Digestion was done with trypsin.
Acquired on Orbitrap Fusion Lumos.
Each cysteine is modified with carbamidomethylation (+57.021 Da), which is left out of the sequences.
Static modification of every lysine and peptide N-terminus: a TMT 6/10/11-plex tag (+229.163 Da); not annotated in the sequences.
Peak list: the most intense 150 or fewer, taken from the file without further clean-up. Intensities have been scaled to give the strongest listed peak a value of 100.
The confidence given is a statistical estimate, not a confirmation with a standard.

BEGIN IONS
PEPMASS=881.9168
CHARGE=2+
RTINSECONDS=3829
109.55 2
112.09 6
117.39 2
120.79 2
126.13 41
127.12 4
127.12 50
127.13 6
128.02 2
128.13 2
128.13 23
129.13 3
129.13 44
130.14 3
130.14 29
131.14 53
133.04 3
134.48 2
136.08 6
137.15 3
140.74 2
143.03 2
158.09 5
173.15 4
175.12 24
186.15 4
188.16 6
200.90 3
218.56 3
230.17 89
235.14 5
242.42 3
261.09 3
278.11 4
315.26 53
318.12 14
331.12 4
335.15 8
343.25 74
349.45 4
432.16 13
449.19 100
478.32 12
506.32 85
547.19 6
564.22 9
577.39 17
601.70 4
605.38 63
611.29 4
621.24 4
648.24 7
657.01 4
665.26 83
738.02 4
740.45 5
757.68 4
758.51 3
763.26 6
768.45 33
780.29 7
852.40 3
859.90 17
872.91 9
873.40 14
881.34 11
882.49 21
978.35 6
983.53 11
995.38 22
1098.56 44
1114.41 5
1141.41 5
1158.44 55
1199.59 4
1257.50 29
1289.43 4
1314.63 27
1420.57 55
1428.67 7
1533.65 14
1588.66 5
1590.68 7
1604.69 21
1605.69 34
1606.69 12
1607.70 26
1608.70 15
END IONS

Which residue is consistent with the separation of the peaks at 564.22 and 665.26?
Difference 101.04, in line with threonine (T) (residue mass 101.05).

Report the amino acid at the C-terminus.
That is arginine (R).

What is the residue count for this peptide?
A total of 12 residues.

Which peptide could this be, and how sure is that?
#1 LYVYNTDTDNCR | 99%

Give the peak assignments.
175.12: y1; 335.15: y2; 449.19: y3; 564.22: y4; 665.26: y5; 780.29: y6; 995.38: y8; 1158.44: y9; 1257.50: y10; 1420.57: y11; 343.25: b1; 506.32: b2; 605.38: b3; 768.45: b4; 983.53: b6; 1098.56: b7; 1314.63: b9; 1428.67: b10; 158.09: y1-NH3; 318.12: y2-NH3; 432.16: y3-NH3; 547.19: y4-NH3; 648.24: y5-NH3; 763.26: y6-NH3; 978.35: y8-NH3; 1141.41: y9-NH3; 315.26: a1; 478.32: a2; 577.39: a3; 740.45: a4; 872.91: p-H2O 2+; 873.40: p-NH3 2+; 278.11: internal YN; 331.12: internal NTD; 112.09: imm. R-NH3; 133.04: imm. C(cam); 136.08: imm. Y; 230.17: tag ion; 126.13: reporter ion; 127.12: reporter ion; 127.12: reporter ion; 127.13: reporter ion; 128.13: reporter ion; 128.13: reporter ion; 129.13: reporter ion; 129.13: reporter ion; 130.14: reporter ion; 130.14: reporter ion; 131.14: reporter ion

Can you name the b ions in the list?
b1, b2, b3, b4, b6, b7, b9 and b10.

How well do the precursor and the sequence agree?
The error is -0.3 ppm, given a calculated m/z of 881.9170.

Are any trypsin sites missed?
No.

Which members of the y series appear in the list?
y1, y2, y3, y4, y5, y6, y8, y9, y10 and y11.